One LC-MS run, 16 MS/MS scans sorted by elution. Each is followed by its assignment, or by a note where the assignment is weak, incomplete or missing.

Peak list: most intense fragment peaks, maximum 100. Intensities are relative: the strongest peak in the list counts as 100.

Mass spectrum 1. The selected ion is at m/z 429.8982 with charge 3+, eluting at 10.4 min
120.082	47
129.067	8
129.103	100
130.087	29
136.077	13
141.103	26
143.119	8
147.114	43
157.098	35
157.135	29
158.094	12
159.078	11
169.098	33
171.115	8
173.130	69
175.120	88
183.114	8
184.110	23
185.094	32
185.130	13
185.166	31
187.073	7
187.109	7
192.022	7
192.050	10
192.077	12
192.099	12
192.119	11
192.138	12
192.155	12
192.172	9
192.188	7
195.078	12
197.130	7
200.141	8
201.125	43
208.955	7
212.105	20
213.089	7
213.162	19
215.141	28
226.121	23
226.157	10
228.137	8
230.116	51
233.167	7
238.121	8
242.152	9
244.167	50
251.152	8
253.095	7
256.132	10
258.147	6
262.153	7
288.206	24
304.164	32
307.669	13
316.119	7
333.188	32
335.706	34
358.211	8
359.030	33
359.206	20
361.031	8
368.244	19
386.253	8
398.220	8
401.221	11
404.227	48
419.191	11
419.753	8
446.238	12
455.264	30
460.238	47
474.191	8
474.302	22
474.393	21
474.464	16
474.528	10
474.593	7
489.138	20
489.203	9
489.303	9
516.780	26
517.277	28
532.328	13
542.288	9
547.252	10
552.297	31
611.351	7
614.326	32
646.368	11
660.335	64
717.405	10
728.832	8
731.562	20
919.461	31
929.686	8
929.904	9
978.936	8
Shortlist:
- SPALSDANKASAR (prob. 99%)
Protein's organism: Homo sapiens
Annotation: 157.098 a2 | 158.094 y1-17 | 175.120 y1 | 185.094 b2 | 212.105 internal-ASA-18 | 228.137 a3 | 230.116 internal-ASA | 238.121 b3-18 | 256.132 b3 | 333.188 y3 | 358.211 internal-KASA | 359.206 y7^2 | 404.227 y4 | 460.238 y9^2 | 516.780 y10^2 | 517.277 y10^2+i | 532.328 y5 | 552.297 y11^2 | 646.368 y6 | 717.405 y7 | 919.461 y9

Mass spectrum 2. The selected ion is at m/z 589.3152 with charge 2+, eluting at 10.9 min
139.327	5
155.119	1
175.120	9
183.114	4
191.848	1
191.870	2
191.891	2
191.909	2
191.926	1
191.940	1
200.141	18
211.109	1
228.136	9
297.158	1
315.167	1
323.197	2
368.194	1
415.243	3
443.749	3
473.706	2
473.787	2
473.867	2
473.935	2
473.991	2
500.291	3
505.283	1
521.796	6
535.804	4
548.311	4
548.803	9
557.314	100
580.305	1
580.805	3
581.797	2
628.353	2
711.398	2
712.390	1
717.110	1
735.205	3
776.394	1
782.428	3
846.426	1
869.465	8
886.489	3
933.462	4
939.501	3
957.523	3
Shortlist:
- NLSAM(+15.99)NVTRR (prob. 90%)
Protein's organism: Homo sapiens
Annotation: 175.120 y1 | 200.141 a2 | 211.109 b2-17 | 228.136 b2 | 297.158 b3-18 | 315.167 b3 | 323.197 y5^2 | 368.194 b4-18 | 415.243 y3-17 | 580.305 prec-18^2 | 580.805 prec-17^2 | 628.353 y5-17 | 846.426 y7-17 | 886.489 y8-64 | 933.462 y8-17 | 939.501 b9-64

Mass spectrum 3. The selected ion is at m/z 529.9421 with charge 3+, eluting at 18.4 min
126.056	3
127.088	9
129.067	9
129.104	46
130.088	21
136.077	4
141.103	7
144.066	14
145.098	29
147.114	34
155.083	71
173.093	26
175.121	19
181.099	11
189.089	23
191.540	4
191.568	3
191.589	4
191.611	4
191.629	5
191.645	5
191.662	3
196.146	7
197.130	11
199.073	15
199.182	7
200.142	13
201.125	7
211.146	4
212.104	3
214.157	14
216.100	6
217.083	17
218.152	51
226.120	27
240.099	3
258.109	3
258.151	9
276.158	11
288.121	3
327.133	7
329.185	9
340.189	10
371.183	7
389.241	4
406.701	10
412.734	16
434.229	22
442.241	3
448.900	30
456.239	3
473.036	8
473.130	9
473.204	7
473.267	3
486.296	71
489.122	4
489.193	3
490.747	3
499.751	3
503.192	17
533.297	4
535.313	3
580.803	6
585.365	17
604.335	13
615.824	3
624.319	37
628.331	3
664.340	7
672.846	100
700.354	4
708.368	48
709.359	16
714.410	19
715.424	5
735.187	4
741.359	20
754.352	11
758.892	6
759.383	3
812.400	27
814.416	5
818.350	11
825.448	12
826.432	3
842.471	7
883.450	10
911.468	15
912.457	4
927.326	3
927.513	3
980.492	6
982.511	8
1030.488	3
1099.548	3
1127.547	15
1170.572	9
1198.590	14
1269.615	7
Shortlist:
- ATAPSVRGEDAVSEAK (prob. 99%)
Protein's organism: Homo sapiens
Annotation: 129.104 y1-18 | 130.088 y1-17 | 145.098 a2 | 147.114 y1 | 155.083 b2-18 | 173.093 b2 | 200.142 y2-18 | 201.125 y2-17 | 218.152 y2 | 226.120 b3-18 | 288.121 internal-SEA | 329.185 y3-18 | 434.229 y4 | 442.241 internal-VRGE | 448.900 y13^3 | 533.297 y5 | 580.803 y11^2 | 604.335 y6 | 624.319 y12^2 | 672.846 y13^2 | 708.368 y14^2 | 758.892 y15^2
Apparently also in the isolation window: DTQEVPLEK/2 at m/z 529.78, with 217.083 b2 | 276.158 y2 | 389.241 y3 | 486.296 y4 | 585.365 y5 | 714.410 y6 | 842.471 y7

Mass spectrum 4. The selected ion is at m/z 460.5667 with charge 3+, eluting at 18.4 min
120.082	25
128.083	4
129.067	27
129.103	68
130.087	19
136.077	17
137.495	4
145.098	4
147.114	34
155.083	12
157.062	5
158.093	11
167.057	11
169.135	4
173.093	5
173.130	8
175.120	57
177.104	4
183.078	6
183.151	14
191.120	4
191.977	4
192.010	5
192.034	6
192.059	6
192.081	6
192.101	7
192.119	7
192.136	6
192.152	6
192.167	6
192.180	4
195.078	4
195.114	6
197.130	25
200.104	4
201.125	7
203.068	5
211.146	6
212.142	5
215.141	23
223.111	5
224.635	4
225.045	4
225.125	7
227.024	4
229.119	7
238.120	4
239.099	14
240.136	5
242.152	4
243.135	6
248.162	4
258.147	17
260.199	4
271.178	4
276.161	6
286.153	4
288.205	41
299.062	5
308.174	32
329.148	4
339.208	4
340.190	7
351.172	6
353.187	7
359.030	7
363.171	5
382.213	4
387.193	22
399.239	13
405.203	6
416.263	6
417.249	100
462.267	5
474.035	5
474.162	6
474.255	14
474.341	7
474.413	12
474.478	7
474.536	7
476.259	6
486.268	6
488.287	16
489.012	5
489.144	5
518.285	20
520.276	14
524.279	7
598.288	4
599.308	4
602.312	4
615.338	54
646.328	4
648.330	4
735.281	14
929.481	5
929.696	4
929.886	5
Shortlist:
- M(+15.99)KSISSDPLEEK (prob. 99%)
Protein's organism: Homo sapiens
Annotation: 129.103 y1-18 | 130.087 y1-17 | 147.114 y1 | 212.142 b2-64 | 258.147 y2-18 | 276.161 y2 | 308.174 y5^2 | 340.190 internal-PLE | 363.171 b3 | 387.193 y3-18 | 405.203 y3 | 476.259 b4 | 518.285 y4 | 615.338 y5

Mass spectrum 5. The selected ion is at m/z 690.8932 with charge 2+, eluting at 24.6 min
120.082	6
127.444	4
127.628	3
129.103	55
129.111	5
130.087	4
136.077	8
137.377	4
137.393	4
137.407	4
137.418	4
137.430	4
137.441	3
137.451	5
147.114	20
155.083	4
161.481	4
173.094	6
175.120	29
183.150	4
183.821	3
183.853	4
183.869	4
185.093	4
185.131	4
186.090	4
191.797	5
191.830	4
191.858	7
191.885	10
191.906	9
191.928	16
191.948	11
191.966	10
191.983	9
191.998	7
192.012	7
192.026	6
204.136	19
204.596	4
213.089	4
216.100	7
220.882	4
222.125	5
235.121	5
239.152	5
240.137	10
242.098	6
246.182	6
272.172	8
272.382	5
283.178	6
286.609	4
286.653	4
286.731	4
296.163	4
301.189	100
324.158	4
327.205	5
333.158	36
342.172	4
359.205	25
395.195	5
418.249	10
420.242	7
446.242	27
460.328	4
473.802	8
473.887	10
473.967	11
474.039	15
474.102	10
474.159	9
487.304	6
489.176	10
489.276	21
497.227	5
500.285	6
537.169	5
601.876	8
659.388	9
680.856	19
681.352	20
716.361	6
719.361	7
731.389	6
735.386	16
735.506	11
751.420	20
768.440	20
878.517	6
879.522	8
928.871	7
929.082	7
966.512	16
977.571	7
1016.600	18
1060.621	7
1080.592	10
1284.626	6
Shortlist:
- KQM(+15.99)VIDVLHPGK (prob. 99%)
Protein's organism: Homo sapiens
Annotation: 129.103 y1-18 | 130.087 y1-17 | 147.114 y1 | 204.136 y2 | 239.152 b2-18 | 240.137 b2-17 | 283.178 y3-18 | 301.189 y3 | 420.242 y4-18 | 731.389 b6 | 878.517 y8 | 1016.600 b9-64 | 1060.621 y10-64 | 1080.592 b9

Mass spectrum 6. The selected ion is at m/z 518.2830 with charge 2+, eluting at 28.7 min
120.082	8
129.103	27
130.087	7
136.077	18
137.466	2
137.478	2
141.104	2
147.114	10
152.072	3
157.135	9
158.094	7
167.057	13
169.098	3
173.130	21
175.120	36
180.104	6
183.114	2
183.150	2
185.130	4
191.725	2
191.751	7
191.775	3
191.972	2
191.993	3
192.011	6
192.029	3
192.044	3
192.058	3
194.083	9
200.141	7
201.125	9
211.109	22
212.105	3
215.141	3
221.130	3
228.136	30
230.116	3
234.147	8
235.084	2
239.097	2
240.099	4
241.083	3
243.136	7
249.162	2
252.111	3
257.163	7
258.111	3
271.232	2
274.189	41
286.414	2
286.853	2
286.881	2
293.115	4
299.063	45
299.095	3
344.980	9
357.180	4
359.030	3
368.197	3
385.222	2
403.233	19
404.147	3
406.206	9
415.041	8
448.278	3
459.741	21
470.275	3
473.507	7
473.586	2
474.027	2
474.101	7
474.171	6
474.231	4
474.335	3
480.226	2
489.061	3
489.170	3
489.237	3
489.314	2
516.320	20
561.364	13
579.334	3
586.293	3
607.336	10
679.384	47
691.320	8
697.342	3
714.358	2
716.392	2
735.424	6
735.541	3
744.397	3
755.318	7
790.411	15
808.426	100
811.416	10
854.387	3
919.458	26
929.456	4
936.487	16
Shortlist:
- VQEYLEVR (prob. 99%)
Protein's organism: Homo sapiens
Annotation: 136.077 immonium Y | 158.094 y1-17 | 175.120 y1 | 200.141 a2 | 211.109 b2-17 | 215.141 internal-LE-28 | 228.136 b2 | 230.116 internal-QE-28 | 240.099 internal-QE-18 | 243.136 internal-LE | 257.163 y2-17 | 258.111 internal-QE | 274.189 y2 | 293.115 internal-EY | 357.180 b3 | 385.222 y3-18 | 403.233 y3 | 459.741 y7-18^2 | 516.320 y4 | 679.384 y5 | 790.411 y6-18 | 808.426 y6 | 919.458 y7-17 | 936.487 y7

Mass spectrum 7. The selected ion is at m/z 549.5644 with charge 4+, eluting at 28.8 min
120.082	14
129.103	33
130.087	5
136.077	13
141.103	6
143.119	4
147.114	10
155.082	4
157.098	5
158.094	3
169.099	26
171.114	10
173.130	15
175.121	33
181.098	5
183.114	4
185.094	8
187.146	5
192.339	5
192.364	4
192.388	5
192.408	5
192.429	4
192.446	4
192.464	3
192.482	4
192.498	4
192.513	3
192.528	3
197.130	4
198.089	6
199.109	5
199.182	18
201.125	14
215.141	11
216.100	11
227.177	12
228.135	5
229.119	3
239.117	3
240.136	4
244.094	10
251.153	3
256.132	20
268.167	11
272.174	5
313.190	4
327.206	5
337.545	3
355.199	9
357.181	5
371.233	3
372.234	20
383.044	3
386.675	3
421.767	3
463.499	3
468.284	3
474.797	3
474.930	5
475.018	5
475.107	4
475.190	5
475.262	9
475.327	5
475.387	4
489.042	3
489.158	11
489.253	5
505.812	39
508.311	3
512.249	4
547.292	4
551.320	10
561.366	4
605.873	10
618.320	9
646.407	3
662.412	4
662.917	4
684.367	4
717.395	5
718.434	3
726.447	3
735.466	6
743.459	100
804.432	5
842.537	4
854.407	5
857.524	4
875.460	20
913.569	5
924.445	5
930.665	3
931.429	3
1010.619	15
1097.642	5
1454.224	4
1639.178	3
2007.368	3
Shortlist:
- GGTSQVGSPTLLSPAVPSKQKR (prob. 90%)
Protein's organism: Homo sapiens
Annotation: 158.094 y1-17 | 175.121 y1 | 198.089 b3-18 | 216.100 b3 | 256.132 internal-SPA | 268.167 internal-PAV | 313.190 internal-PSK | 337.545 y9^3 | 355.199 internal-SPAV | 372.234 y6^2 | 421.767 y7^2 | 505.812 y9^2 | 512.249 b6-18 | 605.873 y11^2 | 646.407 y5 | 662.412 y12^2 | 662.917 y12^2+i | 743.459 y6 | 842.537 y7 | 854.407 b10-18 | 913.569 y8 | 1010.619 y9 | 1097.642 y10

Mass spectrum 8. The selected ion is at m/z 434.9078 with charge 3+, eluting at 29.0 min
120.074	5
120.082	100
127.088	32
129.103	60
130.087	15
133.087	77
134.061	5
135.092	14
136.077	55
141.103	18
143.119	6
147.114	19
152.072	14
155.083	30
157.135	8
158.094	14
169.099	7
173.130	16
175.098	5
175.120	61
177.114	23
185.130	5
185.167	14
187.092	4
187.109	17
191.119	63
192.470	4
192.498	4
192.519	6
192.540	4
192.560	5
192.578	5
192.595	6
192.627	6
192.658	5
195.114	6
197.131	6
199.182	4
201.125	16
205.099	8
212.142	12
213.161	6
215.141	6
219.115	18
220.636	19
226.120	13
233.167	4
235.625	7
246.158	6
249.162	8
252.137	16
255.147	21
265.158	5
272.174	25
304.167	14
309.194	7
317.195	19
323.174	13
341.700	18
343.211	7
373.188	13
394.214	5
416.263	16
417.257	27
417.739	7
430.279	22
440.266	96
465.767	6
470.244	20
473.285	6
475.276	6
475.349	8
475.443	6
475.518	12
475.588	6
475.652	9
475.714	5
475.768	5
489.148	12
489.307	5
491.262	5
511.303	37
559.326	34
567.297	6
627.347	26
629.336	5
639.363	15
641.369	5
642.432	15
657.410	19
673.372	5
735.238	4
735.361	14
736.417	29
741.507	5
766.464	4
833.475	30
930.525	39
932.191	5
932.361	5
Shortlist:
- QPFPRDVGKMK (prob. 75%)
Annotation: 120.082 immonium F | 129.103 y1-18 | 130.087 y1-17 | 147.114 y1 | 195.114 y3-17^2 | 226.120 b2 | 373.188 b3 | 465.767 y8^2 | 470.244 b4 | 833.475 y7 | 930.525 y8

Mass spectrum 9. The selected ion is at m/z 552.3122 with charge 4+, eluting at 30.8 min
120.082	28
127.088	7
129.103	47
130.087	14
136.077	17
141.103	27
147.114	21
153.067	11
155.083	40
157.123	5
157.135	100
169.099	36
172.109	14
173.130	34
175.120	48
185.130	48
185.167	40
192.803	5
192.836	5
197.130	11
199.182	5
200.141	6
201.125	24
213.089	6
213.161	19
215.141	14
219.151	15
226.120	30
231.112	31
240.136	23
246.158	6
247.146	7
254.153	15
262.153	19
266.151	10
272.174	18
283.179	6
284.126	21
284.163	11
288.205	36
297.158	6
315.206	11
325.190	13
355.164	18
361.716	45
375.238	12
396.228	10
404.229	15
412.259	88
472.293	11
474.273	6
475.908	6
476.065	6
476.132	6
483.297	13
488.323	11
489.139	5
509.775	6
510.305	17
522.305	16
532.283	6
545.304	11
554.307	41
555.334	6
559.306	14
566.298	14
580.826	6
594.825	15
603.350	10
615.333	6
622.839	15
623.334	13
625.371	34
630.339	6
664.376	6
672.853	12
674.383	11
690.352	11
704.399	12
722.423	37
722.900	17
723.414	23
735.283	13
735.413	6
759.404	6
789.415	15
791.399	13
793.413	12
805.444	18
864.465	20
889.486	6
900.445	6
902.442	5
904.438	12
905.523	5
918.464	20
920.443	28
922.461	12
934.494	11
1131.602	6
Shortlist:
- APADPGKAGVPGVAAPGAPAAAPPAK (prob. 99%)
Protein's organism: Homo sapiens
Annotation: 129.103 y1-18 | 130.087 y1-17 | 141.103 a2 | 147.114 y1 | 169.099 b2 | 200.141 y2-18 | 201.125 y2-17 | 226.120 internal-APG | 240.136 b3 | 254.153 internal-GVP | 266.151 internal-APP | 283.179 internal-PGK | 284.126 internal-PAD | 297.158 internal-AAPG | 315.206 y3 | 325.190 internal-AGVP | 355.164 b4 | 361.716 y8^2 | 396.228 internal-PGVAA | 412.259 y4 | 474.273 y11^2 | 483.297 y5 | 509.775 b12^2 | 510.305 internal-PGKAGV | 545.304 y13^2 | 559.306 b13^2 | 566.298 internal-PADPGK | 594.825 b14^2 | 625.371 y7 | 630.339 b15^2 | 722.423 y8 | 864.465 b10

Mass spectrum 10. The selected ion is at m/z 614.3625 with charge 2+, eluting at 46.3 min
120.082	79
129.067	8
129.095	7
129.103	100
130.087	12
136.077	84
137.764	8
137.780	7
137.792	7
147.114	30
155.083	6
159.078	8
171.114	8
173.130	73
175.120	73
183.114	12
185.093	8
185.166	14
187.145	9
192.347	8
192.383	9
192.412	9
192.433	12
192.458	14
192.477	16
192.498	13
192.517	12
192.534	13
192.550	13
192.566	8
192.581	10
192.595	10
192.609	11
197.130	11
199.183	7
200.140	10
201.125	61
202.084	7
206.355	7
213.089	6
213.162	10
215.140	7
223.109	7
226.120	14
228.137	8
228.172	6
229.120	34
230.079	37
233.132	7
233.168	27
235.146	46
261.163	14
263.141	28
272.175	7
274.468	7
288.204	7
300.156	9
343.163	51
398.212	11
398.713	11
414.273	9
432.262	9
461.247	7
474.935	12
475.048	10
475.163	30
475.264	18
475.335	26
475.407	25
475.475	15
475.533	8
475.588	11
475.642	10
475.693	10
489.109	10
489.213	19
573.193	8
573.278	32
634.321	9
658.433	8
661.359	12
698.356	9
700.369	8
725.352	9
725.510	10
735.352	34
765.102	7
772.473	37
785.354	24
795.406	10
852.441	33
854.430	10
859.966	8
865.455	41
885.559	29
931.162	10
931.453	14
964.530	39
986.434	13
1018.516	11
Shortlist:
- NDLLNIIREK (prob. 90%)
Protein's organism: Homo sapiens
Annotation: 129.103 y1-18 | 130.087 y1-17 | 147.114 y1 | 202.084 a2 | 230.079 b2 | 343.163 b3 | 432.262 y3 | 658.433 y5 | 772.473 y6 | 885.559 y7

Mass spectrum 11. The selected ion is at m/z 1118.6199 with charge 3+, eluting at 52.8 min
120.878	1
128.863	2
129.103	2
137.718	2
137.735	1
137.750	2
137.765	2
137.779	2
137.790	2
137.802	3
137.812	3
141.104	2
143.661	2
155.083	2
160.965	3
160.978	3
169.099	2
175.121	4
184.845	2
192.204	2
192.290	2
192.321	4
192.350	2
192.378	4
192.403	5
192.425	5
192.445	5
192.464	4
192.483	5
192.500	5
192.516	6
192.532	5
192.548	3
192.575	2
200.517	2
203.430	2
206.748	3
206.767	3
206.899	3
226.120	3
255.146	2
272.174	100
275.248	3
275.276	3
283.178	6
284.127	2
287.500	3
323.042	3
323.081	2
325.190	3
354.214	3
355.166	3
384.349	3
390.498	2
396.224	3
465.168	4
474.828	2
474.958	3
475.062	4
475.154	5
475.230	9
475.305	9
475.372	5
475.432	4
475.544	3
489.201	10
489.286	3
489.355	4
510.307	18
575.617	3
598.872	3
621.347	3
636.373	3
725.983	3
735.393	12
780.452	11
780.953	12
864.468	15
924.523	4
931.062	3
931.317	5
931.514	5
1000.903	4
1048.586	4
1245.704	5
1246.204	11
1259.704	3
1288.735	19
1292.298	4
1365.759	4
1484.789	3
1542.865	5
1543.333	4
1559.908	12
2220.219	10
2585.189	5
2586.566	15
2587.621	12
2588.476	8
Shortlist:
- APADPGKAGVPGVAAPGAPAAAPPAKEIPEVLVDPR (prob. 90%)
Protein's organism: Homo sapiens
Annotation: 141.104 a2 | 169.099 b2 | 175.121 y1 | 226.120 internal-APG | 255.146 y2-17 | 272.174 y2 | 283.178 internal-PGK | 284.127 internal-PAD | 325.190 internal-AGVP | 355.166 b4 | 510.307 y9-18^2 | 621.347 b15-18^2 | 636.373 internal-PPAKEI | 780.452 y14^2 | 780.953 y14^2+i | 864.468 b10 | 924.523 y8 | 1245.704 y26^2 | 1246.204 y26^2+i | 1259.704 b15 | 1484.789 b18 | 1542.865 y14-17 | 1559.908 y14 | 2220.219 y23-17

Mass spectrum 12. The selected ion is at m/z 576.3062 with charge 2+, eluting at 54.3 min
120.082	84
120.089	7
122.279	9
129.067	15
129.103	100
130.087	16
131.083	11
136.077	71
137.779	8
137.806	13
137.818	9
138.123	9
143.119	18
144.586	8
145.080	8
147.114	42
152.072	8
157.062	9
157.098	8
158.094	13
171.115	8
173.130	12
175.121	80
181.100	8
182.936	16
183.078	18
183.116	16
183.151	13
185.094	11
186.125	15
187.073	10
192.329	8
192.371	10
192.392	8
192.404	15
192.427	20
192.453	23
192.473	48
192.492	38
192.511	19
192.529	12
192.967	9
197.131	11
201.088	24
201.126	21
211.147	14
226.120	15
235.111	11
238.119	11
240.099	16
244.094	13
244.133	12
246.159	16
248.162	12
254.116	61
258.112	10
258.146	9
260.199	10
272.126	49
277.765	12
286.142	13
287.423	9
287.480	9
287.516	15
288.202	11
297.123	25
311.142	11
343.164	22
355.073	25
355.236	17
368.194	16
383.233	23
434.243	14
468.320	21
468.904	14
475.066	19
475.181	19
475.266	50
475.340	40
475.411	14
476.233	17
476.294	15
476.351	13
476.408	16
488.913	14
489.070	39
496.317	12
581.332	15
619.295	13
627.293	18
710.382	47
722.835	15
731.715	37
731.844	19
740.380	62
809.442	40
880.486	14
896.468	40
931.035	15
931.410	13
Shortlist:
- (+42.01)-ASAAVESFVTK (prob. 99%)
Protein's organism: Homo sapiens
Annotation: 120.082 immonium F | 129.103 y1-18 | 130.087 y1-17 | 147.114 y1 | 183.078 b2-18 | 201.088 b2 | 244.133 a3 | 248.162 y2 | 254.116 b3-18 | 272.126 b3 | 343.164 b4 | 476.294 y4-18 | 581.332 y5 | 710.382 y6 | 809.442 y7 | 880.486 y8

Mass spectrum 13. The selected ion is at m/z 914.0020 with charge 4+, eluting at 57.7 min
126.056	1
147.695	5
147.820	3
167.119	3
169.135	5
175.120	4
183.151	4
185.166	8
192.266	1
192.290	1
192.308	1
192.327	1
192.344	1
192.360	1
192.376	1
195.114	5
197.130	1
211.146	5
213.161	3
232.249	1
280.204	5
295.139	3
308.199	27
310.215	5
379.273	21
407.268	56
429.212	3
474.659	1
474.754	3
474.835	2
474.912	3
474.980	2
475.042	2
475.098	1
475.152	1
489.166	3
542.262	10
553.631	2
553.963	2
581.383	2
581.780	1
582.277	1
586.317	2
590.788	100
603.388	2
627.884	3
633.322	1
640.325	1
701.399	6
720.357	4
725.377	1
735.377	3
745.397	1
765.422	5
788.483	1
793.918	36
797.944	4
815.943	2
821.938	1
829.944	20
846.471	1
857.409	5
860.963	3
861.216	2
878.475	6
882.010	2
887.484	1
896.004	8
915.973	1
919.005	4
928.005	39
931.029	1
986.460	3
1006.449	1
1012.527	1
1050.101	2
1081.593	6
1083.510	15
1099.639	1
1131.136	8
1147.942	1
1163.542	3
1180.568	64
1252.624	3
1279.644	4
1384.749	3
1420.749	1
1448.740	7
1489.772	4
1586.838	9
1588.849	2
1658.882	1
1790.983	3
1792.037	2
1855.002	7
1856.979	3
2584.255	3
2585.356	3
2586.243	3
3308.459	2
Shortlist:
- LVPPLVPQRPAQGLM(+15.99)QEPVPPLVPPEHSELSER (prob. 90%)
Protein's organism: Homo sapiens
Annotation: 167.119 internal-PP-28 | 169.135 internal-VP-28 | 175.120 y1 | 183.151 internal-PL-28 | 185.166 a2 | 195.114 internal-PP | 197.130 internal-VP | 211.146 internal-PL | 213.161 b2 | 308.199 internal-PPL | 310.215 b3 | 379.273 a4 | 407.268 b4 | 429.212 y7^2 | 542.262 y9^2 | 581.780 y10-18^2 | 582.277 y10-17^2 | 590.788 y10^2 | 603.388 internal-PVPPLV | 633.322 y5 | 640.325 y11^2 | 720.357 y6 | 745.397 y13^2 | 793.918 y14^2 | 857.409 y7 | 860.963 y31^4 | 861.216 y31^4+i | 986.460 y8 | 1083.510 y9 | 1131.136 b21^2 | 1163.542 y10-17 | 1180.568 y10 | 1279.644 y11 | 1489.772 y13 | 1586.838 y14

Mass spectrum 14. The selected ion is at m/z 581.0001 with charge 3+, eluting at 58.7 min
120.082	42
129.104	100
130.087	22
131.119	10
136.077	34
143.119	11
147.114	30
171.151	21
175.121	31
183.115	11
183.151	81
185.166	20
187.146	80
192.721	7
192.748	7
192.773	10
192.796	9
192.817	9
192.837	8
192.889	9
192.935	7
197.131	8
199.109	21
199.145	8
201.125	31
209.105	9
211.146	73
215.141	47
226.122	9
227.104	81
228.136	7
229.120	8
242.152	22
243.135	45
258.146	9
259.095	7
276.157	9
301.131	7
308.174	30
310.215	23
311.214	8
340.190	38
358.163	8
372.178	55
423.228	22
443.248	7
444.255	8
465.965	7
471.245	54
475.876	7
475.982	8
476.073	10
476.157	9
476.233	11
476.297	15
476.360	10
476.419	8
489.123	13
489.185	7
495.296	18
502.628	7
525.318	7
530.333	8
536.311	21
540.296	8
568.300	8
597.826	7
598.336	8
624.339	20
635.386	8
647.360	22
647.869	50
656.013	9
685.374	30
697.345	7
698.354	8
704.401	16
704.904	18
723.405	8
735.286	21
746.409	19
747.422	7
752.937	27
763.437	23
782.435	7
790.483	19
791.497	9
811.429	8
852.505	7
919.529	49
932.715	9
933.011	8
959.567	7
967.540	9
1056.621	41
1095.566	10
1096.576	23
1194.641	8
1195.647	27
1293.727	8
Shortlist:
- TLVAHYPPVQVLFEK (prob. 99%)
Protein's organism: Homo sapiens
Annotation: 120.082 immonium F | 129.104 y1-18 | 130.087 y1-17 | 136.077 immonium Y | 147.114 y1 | 187.146 a2 | 197.131 b2-18 | 215.141 b2 | 258.146 y2-18 | 276.157 y2 | 308.174 internal-VAH | 423.228 y3 | 536.311 y4 | 635.386 y5 | 685.374 b6 | 746.409 y6-17 | 763.437 y6 | 782.435 b7 | 959.567 y8 | 1056.621 y9

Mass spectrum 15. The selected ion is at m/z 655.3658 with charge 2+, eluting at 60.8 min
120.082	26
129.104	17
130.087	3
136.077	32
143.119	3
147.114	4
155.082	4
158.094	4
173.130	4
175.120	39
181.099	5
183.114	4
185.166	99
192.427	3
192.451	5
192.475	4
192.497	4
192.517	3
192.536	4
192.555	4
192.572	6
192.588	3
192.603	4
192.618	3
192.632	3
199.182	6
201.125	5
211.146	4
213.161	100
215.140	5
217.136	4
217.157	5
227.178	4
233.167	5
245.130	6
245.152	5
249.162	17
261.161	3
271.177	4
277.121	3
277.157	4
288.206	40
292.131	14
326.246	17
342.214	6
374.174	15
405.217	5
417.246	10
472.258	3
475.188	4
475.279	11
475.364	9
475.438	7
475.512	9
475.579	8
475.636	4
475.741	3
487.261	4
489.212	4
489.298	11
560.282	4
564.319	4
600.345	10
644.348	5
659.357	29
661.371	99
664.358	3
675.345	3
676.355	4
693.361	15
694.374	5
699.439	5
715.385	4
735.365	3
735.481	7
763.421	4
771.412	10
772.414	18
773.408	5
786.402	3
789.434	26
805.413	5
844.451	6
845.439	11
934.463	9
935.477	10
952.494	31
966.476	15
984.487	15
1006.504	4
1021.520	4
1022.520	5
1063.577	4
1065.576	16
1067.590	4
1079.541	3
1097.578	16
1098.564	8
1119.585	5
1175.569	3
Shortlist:
- VLLPSDPVQEGR (prob. 75%)
Annotation: 158.094 y1-17 | 175.120 y1 | 185.166 a2 | 213.161 b2 | 326.246 b3 | 966.476 y9-18 | 984.487 y9

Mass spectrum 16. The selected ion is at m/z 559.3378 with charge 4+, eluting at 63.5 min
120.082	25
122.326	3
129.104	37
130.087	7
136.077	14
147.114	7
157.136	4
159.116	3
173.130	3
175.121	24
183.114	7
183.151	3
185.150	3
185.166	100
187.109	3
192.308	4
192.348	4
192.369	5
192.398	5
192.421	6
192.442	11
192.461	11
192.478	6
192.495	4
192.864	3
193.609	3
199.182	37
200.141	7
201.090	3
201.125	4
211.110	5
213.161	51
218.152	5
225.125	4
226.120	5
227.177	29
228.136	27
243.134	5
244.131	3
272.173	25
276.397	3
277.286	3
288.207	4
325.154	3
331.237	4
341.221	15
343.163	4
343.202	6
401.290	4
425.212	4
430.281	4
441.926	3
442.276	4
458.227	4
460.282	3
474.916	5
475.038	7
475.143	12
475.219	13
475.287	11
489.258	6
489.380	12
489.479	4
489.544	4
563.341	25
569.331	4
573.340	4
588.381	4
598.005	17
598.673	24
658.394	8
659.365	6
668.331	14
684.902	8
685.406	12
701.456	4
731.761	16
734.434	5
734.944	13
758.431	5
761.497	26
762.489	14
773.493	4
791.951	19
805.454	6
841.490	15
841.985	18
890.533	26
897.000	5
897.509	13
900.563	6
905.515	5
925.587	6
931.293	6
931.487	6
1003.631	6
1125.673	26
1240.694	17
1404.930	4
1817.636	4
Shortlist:
- VLLVQVDVKDPQQALKELAK (prob. 99%)
Protein's organism: Homo sapiens
Annotation: 129.104 y1-18 | 130.087 y1-17 | 147.114 y1 | 185.166 a2 | 200.141 y2-18 | 201.125 y2-17 | 213.161 b2 | 218.152 y2 | 331.237 y3 | 341.221 internal-LVQ | 343.163 internal-QVD | 343.202 internal-DVK | 442.276 y4-18 | 458.227 internal-DVKD | 460.282 y4 | 563.341 y10^2 | 588.381 y5 | 684.902 y12^2 | 685.406 y12^2+i | 701.456 y6 | 734.434 y13^2 | 758.431 b14-18^2 | 791.951 y14^2 | 841.490 y15^2 | 841.985 y15^2+i | 897.000 y16-17^2 | 900.563 y8 | 905.515 y16^2 | 1125.673 y10 | 1240.694 y11

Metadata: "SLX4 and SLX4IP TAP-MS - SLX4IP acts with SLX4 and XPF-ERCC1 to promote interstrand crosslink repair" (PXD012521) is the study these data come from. This sample is of Homo sapiens origin. The sample: strain: HEK293T; material: cells; treatment: mitomycin C; dose: 100 ng/ml; time: 24 h; extract: tandem affinity purification (streptavidin and S-protein beads). Proteolysis was carried out with trypsin. Spectra were acquired by HCD fragmentation; the instrument was Q Exactive.